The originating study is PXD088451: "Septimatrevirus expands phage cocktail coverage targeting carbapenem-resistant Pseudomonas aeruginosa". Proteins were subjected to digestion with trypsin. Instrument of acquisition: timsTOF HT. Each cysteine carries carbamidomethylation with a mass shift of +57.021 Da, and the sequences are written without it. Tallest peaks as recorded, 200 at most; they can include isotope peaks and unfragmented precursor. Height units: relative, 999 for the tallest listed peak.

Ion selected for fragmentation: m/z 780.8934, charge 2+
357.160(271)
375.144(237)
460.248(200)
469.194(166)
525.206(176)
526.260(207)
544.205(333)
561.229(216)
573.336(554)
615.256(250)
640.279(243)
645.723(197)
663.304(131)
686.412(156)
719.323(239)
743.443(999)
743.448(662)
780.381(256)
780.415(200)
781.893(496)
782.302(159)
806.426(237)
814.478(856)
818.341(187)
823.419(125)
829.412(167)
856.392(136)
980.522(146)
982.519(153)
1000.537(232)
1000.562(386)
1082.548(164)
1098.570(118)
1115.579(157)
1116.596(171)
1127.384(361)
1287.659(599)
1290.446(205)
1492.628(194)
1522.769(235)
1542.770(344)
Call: WSTADWAGIIGDIR [0.99]
Modifications: none | Elemental formula: C71H105N19O21 | Backbone bonds with an ion: 8 of 13 | Termini: one end was not made by the enzyme
What each peak is:
m/z 357.160: b3-H2O
m/z 460.248: y4
m/z 561.229: b5
m/z 573.336: y5
m/z 686.412: y6
m/z 743.443: y7
m/z 814.478: y8
m/z 818.341: b7
m/z 1000.562: y9
m/z 1098.570: y10-NH3
m/z 1115.579: y10
m/z 1287.659: y12